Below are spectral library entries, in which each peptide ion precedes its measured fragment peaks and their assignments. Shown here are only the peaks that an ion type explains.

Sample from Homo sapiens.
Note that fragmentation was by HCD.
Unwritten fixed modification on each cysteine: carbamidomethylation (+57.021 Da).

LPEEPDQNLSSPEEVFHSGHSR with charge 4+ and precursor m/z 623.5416
641.30 100 [y11++],
728.33 73 [y13++],
923.41 48 [b8+],
684.82 40 [y12++],
827.39 38 [y7+],
680.32 35 [y6+],
543.26 33 [y5+],
356.14 29 [PEE internal],
809.37 29 [b7+],
681.31 28 [b6+],
469.23 26 [b4+],
427.87 23 [y11+++],
227.10 19 [PE internal],
926.46 17 [y8+],
528.25 15 [y9++],
906.38 15 [b8-NH3+],
175.07 14 [SS internal],
456.23 11 [y4+],
784.87 9 [y14++],
719.33 9 [y13-H2O++],
199.11 9 [PE-CO internal],
519.25 9 [y9-H2O++],
592.77 8 [y10++],
632.79 8 [y11-H2O++ iso1],
1055.50 8 [y9+],
175.12 8 [y1+],
110.07 7 [immonium H],
341.15 7 [PDQ internal],
201.12 6 [LS internal],
1184.54 6 [y10+],
262.15 6 [y2+],
340.66 5 [y6++],
225.10 5 [HS internal],
1281.59 5 [y11+],
443.18 5 [SPEE internal],
632.30 5 [y11-H2O++],
340.19 5 [b3+],
676.31 5 [y12-H2O++ iso1],
675.82 5 [y12-H2O++],
568.27 5 [PDQNL internal],
663.30 4 [b6-H2O+],
211.14 4 [b2+],
173.13 4 [LS-CO internal],
456.88 4 [y12+++],
583.77 4 [y10-H2O++],
405.19 4 [y7-H2O++],
183.15 4 [a2+],
213.09 4 [PD internal],
414.20 4 [y7++],
696.29 4 [PEEPDQ internal]
Certainty: 0.95

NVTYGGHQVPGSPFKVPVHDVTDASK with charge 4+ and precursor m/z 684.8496
186.12 100 [a2+],
129.10 70 [y1-H2O+],
1068.53 40 [y10+],
110.07 28 [immonium H],
214.12 23 [b2+],
147.11 16 [y1+],
136.08 15 [immonium Y],
373.22 12 [PFK internal],
872.41 11 [y8+],
305.18 11 [y3+],
534.77 11 [y10++],
436.71 10 [y8++],
735.35 10 [y7+],
120.08 9 [immonium F],
130.09 9 [y1-NH3+],
234.15 9 [y2+],
890.96 9 [y17++],
614.33 8 [PGSPFK internal],
380.17 8 [GGHQ internal],
548.28 7 [PVHDV internal],
242.11 7 [PGS internal],
620.33 7 [y6+],
297.16 6 [b3-H2O+],
521.26 6 [y5+],
1167.60 6 [y11+],
101.07 6 [immonium Q],
449.21 6 [PVHD internal],
1050.52 5 [y10-H2O+],
315.17 5 [b3+],
472.29 5 [PFKV internal],
857.39 4 [b8+],
252.11 4 [GGH internal],
854.40 4 [y8-H2O+],
334.19 4 [PVH internal],
420.21 4 [y4+]
Certainty: 0.99

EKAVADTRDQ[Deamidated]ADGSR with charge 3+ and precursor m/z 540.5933
681.82 100 [y13++],
503.73 90 [y9++],
596.76 48 [y11++],
646.30 36 [y12++],
240.13 33 [b2-H2O+],
319.17 22 [y3+],
534.59 19 [precursor-H2O+++],
311.17 13 [b3-H2O+],
561.24 12 [y10++],
329.18 7 [b3+],
497.58 5 [y14+++],
410.24 5 [b4-H2O+],
258.14 5 [b2+],
143.12 4 [AV-CO internal],
596.30 4 [b6-H2O+],
634.28 3 [y6+],
175.12 3 [y1+],
171.11 3 [AV internal],
614.31 2 [b6+],
158.09 2 [y1-NH3+]
Certainty: 0.99

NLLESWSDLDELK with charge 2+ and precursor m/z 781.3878
200.14 100 [a2+],
228.13 60 [b2+],
1221.56 59 [y10+],
1092.52 55 [y9+],
1334.66 41 [y11+],
341.22 39 [b3+],
819.41 31 [y7+],
1005.49 24 [y8+],
617.35 16 [y5+],
504.27 12 [y4+],
243.13 12 [LE internal],
147.11 10 [y1+],
1203.57 9 [y10-H2O+],
732.38 8 [y6+],
215.14 5 [LE-CO internal],
260.20 4 [y2+],
470.26 4 [b4+],
312.16 4 [LES-H2O internal],
227.18 4 [LL internal],
159.09 4 [immonium W],
129.10 3 [y1-H2O+],
199.18 3 [LL-CO internal],
274.12 3 [SW internal],
316.15 3 [SDL internal],
324.19 3 [b3-NH3+],
323.21 3 [b3-H2O+],
772.89 3 [precursor-NH3++],
371.23 3 [y3-H2O+],
389.24 3 [y3+],
313.22 2 [a3+],
229.12 2 [DL internal],
330.17 2 [LES internal]
Certainty: 0.99

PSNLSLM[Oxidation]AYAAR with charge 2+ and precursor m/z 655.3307
898.44 100 [y8+],
834.45 90 [y8-CH4SO+],
299.13 88 [b3+],
634.33 44 [y6-CH4SO+],
207.11 44 [AY-CO internal],
747.41 42 [y7-CH4SO+],
281.12 40 [b3-H2O+],
384.22 37 [a4+],
551.29 37 [y5+],
811.41 36 [y7+],
698.33 36 [y6+],
185.09 35 [b2+],
1212.60 33 [y11+],
1061.57 30 [y10-CH4SO+],
1148.60 29 [y11-CH4SO+],
175.12 28 [y1+],
157.10 28 [a2+],
1125.57 27 [y10+],
947.53 26 [y9-CH4SO+],
412.22 25 [b4+],
1011.53 25 [y9+],
317.19 23 [y3+],
480.26 19 [y4+],
200.14 15 [NL-CO internal],
646.82 12 [precursor-NH3++],
228.13 12 [NL internal],
481.24 11 [b5-H2O+],
246.16 11 [y2+],
623.33 11 [precursor-CH4SO++],
235.11 11 [AY internal],
202.08 11 [SN internal],
167.08 9 [b2-H2O+],
499.25 9 [b5+],
594.33 8 [b6-H2O+],
463.23 7 [y4-NH3+],
646.33 6 [precursor-H2O++],
315.17 6 [SNL internal],
136.08 6 [immonium Y],
201.12 6 [LS internal],
534.27 5 [y5-NH3+],
1135.54 5 [b11+],
297.16 5 [SNL-H2O internal],
1195.59 4 [y11-H2O+ iso1],
1194.59 4 [y11-H2O+],
395.19 2 [b4-NH3+],
229.13 2 [y2-NH3+]
Certainty: 0.99

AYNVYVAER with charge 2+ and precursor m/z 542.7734
136.08 100 [immonium Y],
637.33 86 [y5+],
207.11 78 [a2+],
850.44 45 [y7+],
235.11 31 [b2+],
175.12 31 [y1+],
186.12 31 [NV-CO internal],
474.27 31 [y4+],
736.40 26 [y6+],
349.15 24 [b3+],
214.12 12 [NV internal],
375.20 11 [y3+],
278.11 11 [YN internal],
833.41 9 [y7-NH3+],
358.17 8 [y3-NH3+],
263.14 6 [VY internal],
102.05 5 [immonium E],
377.18 5 [YNV internal],
235.14 5 [VY-CO internal],
620.30 4 [y5-NH3+],
158.09 4 [y1-NH3+],
201.09 3 [AE internal],
448.22 2 [b4+],
112.09 2 [immonium R-NH3],
287.13 2 [y2-NH3+],
420.22 2 [a4+],
304.16 2 [y2+],
457.24 1 [y4-NH3+],
321.16 1 [a3+]
Certainty: 0.99